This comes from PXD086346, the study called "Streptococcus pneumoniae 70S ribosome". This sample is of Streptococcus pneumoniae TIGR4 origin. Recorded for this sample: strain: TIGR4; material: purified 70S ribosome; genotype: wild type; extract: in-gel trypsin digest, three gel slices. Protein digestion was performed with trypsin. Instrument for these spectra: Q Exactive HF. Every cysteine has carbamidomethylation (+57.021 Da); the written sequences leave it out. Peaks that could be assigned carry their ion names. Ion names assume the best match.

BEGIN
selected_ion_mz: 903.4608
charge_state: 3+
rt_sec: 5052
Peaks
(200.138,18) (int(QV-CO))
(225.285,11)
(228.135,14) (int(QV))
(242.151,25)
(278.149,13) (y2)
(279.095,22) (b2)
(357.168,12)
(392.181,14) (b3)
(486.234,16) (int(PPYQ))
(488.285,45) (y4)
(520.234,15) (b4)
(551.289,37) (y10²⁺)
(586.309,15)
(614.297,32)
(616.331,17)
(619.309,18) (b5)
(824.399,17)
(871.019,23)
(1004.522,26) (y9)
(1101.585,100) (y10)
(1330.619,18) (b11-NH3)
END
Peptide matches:
1. YDLQVLEDDKQLFPPYQGAPLMK, 90%
Chemical formula: C125H190N28O37S | Share of listed intensity explained: 70% | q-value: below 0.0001 | Taxon: Streptococcus pneumoniae | Observed mass: 2707.361 Da